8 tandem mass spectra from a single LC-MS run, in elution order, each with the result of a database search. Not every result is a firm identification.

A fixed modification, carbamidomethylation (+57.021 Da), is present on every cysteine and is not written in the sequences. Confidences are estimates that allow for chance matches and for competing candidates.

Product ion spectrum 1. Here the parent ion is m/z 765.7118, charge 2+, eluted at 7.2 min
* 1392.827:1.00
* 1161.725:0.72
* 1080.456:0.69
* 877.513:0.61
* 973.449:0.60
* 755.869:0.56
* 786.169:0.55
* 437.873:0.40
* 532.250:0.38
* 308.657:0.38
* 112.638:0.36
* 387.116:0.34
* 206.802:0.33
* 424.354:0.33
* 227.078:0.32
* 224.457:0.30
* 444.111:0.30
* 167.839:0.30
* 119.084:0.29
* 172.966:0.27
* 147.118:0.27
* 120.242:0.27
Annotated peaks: none made
Possible sequences: no reliable match

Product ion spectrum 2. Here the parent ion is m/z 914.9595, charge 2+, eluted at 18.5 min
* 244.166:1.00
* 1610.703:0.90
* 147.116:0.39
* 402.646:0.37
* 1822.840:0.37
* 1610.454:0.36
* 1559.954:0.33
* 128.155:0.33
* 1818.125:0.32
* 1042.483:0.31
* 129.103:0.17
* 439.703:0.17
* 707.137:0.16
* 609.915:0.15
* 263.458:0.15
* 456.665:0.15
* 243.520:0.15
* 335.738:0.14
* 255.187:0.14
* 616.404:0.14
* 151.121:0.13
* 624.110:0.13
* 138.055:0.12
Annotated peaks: none made
Possible sequences: no reliable match

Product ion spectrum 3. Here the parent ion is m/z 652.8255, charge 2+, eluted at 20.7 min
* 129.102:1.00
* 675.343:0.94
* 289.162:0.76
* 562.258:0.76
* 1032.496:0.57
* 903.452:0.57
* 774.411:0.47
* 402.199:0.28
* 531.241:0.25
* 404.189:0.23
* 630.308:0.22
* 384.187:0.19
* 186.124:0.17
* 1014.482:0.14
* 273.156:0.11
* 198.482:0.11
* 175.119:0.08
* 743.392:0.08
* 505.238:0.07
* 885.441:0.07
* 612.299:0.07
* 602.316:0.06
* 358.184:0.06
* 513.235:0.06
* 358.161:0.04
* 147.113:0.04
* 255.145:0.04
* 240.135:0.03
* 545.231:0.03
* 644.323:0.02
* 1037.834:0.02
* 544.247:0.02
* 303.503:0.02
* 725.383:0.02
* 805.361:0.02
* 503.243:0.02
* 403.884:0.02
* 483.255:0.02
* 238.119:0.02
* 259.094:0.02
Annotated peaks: none made
Possible sequences: not identified

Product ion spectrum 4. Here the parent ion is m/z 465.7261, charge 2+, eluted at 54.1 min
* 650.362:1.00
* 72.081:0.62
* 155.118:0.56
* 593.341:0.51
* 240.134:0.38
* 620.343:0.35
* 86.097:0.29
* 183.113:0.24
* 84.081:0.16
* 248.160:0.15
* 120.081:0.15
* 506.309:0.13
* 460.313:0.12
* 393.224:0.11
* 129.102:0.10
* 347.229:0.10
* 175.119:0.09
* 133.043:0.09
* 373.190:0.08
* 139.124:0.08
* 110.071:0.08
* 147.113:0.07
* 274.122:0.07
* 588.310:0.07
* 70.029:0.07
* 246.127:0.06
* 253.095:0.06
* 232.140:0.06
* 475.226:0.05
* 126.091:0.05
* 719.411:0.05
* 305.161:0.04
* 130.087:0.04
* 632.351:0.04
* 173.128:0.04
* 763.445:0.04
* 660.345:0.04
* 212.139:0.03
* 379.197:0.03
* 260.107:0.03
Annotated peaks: none made
Possible sequences: no reliable match

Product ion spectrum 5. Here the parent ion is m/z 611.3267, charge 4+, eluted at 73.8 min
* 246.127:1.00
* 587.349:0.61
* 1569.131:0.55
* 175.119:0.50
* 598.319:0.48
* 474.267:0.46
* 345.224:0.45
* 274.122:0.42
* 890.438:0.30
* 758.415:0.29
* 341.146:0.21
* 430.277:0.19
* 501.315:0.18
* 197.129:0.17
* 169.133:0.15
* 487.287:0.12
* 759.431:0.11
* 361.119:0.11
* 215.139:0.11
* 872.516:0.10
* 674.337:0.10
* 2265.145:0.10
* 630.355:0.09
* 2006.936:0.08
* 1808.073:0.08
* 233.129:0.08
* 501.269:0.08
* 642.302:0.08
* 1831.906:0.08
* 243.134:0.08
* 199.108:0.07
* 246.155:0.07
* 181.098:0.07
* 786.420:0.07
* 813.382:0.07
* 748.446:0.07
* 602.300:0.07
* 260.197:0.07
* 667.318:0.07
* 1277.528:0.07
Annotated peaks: none made
Possible sequences: not identified

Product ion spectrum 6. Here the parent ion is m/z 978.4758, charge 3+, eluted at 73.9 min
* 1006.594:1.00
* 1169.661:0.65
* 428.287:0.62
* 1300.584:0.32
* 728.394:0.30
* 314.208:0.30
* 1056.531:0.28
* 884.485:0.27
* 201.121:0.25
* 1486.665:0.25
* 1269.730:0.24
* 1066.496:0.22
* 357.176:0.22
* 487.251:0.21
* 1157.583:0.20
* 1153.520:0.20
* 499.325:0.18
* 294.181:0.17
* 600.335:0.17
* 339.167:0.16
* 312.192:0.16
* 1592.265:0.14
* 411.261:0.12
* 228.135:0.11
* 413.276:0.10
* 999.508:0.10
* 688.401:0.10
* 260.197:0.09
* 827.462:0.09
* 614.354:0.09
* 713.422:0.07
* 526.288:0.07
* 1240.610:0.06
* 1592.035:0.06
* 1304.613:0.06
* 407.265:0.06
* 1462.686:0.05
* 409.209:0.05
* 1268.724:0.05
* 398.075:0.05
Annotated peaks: none made
Possible sequences: unidentified

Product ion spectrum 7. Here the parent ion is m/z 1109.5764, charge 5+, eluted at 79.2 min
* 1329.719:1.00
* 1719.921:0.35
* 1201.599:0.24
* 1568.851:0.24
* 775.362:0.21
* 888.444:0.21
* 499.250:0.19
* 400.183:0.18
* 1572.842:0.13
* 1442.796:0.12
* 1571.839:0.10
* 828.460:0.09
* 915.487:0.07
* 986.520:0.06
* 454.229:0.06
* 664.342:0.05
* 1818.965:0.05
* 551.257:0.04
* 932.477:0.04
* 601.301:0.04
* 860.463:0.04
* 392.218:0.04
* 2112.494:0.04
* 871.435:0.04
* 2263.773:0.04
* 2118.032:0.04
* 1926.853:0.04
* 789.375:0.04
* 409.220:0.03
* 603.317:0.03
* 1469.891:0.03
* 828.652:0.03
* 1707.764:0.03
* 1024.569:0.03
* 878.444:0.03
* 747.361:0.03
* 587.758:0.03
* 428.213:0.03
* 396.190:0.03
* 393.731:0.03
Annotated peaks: none made
Possible sequences: no peptide assigned

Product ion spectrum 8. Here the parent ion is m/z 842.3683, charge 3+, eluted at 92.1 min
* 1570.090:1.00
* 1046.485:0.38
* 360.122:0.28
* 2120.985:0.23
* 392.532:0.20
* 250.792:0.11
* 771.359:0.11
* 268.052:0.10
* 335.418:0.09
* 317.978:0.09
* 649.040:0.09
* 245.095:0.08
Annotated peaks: none made
Possible sequences: unknown

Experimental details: Species of origin: Schistosoma mansoni. Recorded for this sample: material: esophageal fragment; time: adult, 45 days after mouse infection. Proteins were proteolysed with trypsin.